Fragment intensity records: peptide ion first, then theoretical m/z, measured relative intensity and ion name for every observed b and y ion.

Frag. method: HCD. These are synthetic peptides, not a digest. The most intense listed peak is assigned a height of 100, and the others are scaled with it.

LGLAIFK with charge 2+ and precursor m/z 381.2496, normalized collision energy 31
147.1128 (16) "y1"
171.1128 (20) "b2"
284.1969 (4) "b3"
294.1812 (61) "y2"
296.1969 (3) "y5^2"
355.2340 (14) "b4"
407.2653 (18) "y3"
478.3024 (30) "y4"
591.3865 (25) "y5"
648.4079 (100) "y6"

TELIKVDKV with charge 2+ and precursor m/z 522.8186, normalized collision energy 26
118.0863 (7) "y1"
231.0975 (100) "b2"
246.1812 (12) "y2"
344.1816 (44) "b3"
351.2314 (2) "y6^2"
361.2082 (6) "y3"
407.7735 (34) "y7^2"
457.2657 (10) "b4"
460.2766 (11) "y4"
464.2791 (20) "b8^2"
472.2948 (15) "y8^2"
588.3715 (37) "y5"
684.4291 (8) "b6"
701.4556 (38) "y6"
799.4560 (17) "b7"
814.5397 (74) "y7"
927.5510 (8) "b8"
943.5823 (5) "y8"

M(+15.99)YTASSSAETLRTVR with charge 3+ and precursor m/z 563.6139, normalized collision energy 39
175.1190 (97) "y1"
274.1874 (6) "y2"
311.1060 (32) "b2"
373.2376 (22) "y6^2"
375.2350 (18) "y3"
412.1537 (10) "b3"
437.7589 (4) "y7^2"
473.2774 (11) "y8^2"
516.7935 (23) "y9^2"
560.3094 (34) "y10^2"
603.8255 (81) "y11^2"
639.3441 (97) "y12^2"
689.8679 (100) "y13^2"
771.3995 (19) "y14^2"
874.5105 (5) "y7"

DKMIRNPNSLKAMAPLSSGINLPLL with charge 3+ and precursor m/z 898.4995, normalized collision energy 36
244.1292 (5) "b2"
245.1860 (23) "y2"
342.2387 (100) "y3"
375.1697 (5) "b3"
455.3228 (7) "y4"
585.3084 (4) "b10^2"
644.3549 (7) "b5"
649.3559 (4) "b11^2"
684.8745 (11) "b12^2"
750.3947 (8) "b13^2"
758.3978 (14) "b6"
785.9133 (20) "b14^2"
834.4396 (6) "b15^2"
855.4506 (5) "b7"
890.9817 (18) "b16^2"
934.4977 (6) "b17^2"
969.4935 (11) "b8"
978.0137 (5) "b18^2"
1006.5244 (27) "b19^2"
1056.5255 (5) "b9"
1063.0664 (8) "b20^2"
1120.0879 (24) "b21^2"
1169.6095 (17) "b10"
1176.6300 (11) "b22^2"

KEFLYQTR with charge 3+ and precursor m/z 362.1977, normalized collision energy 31
175.1190 (48) "y1"
202.6162 (1) "y3^2"
258.1448 (33) "b2"
276.1666 (54) "y2"
284.1479 (2) "y4^2"
404.2252 (100) "y3"
405.2133 (49) "b3"
518.2973 (37) "b4"
567.2885 (30) "y4"
680.3726 (1) "y5"
681.3607 (3) "b5"

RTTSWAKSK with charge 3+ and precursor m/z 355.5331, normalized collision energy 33
147.1128 (100) "y1"
217.1421 (9) "y4^2"
234.1448 (100) "y2"
258.1561 (14) "b2"
353.6978 (15) "y6^2"
359.2037 (44) "b3"
362.2398 (35) "y3"
416.2272 (8) "b7^2"
433.2769 (61) "y4"
446.2358 (82) "b4"
619.3562 (18) "y5"
632.3151 (14) "b5"
703.3522 (10) "b6"

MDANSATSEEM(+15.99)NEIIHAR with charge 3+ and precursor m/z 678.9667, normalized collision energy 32
175.1190 (93) "y1"
246.1561 (42) "y2"
247.0747 (94) "b2"
318.1118 (40) "b3"
383.2150 (100) "y3"
496.2990 (68) "y4"
609.3831 (51) "y5"
723.3381 (55) "y12^2"
738.4257 (12) "y6"
758.8566 (14) "y13^2"
802.3727 (14) "y14^2"
852.4686 (29) "y7"
859.3941 (15) "y15^2"
999.5040 (13) "y8"
1128.5466 (13) "y9"
1344.6212 (16) "y11"

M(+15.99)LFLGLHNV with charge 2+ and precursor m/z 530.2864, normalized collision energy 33
118.0863 (2) "y1"
232.1292 (20) "y2"
261.1267 (96) "b2"
369.1881 (100) "y3"
408.1952 (76) "b3"
414.7255 (2) "b7^2"
482.2722 (13) "y4"
521.2792 (8) "b4"
539.2936 (70) "y5"
578.3007 (3) "b5"
652.3777 (67) "y6"
691.3848 (7) "b6"
799.4461 (96) "y7"
828.4437 (2) "b7"
912.5302 (14) "y8"

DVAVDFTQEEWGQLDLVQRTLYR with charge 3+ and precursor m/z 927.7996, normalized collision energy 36
175.1190 (22) "y1"
215.1026 (100) "b2"
286.1397 (92) "b3"
338.1823 (3) "y2"
385.2082 (4) "b4"
451.2664 (3) "y3"
524.8167 (31) "y8^2"
552.3140 (6) "y4"
582.3302 (4) "y9^2"
638.8723 (5) "y10^2"
702.9016 (4) "y11^2"
731.4122 (17) "y12^2"
824.4519 (31) "y13^2"
836.4737 (2) "y6"
888.9732 (22) "y14^2"
953.4945 (26) "y15^2"
1017.5238 (21) "y16^2"
1048.6262 (21) "y8"
1068.0476 (34) "y17^2"
1141.5818 (41) "y18^2"
1199.0953 (57) "y19^2"
1248.6295 (9) "y20^2"
1276.7372 (2) "y10"
1284.1481 (13) "y21^2"

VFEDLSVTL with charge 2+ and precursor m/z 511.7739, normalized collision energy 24
132.1019 (100) "y1"
233.1496 (99) "y2"
247.1441 (12) "b2"
332.2180 (5) "y3"
491.2137 (8) "b4"
604.2977 (12) "b5"
691.3297 (16) "b6"
790.3981 (13) "b7"
891.4458 (37) "b8"

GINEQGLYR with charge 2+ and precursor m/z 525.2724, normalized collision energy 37
171.1128 (37) "b2"
175.1190 (46) "y1"
285.1557 (15) "b3"
318.6768 (1) "y5^2"
338.1823 (40) "y2"
383.1981 (1) "y6^2"
414.1983 (8) "b4"
440.2196 (1) "y7^2"
451.2664 (11) "y3"
508.2878 (100) "y4"
542.2569 (2) "b5"
599.2784 (1) "b6"
636.3464 (77) "y5"
765.3890 (44) "y6"
879.4319 (97) "y7"

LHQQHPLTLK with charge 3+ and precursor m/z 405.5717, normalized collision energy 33
147.1128 (73) "y1"
251.1503 (100) "b2"
260.1969 (30) "y2"
286.1943 (76) "y5^2"
322.6668 (16) "b5^2"
354.7238 (7) "y6^2"
361.2445 (49) "y3"
371.1932 (26) "b6^2"
379.2088 (28) "b3"
427.7352 (12) "b7^2"
474.3286 (26) "y4"
478.2591 (10) "b8^2"
482.7823 (2) "y8^2"
507.2674 (17) "b4"
534.8011 (1) "b9^2"
551.3118 (17) "y9^2"
571.3813 (68) "y5"
644.3263 (23) "b5"
708.4403 (7) "y6"
741.3791 (2) "b6"
836.4988 (2) "y7"
955.5108 (1) "b8"
964.5574 (1) "y8"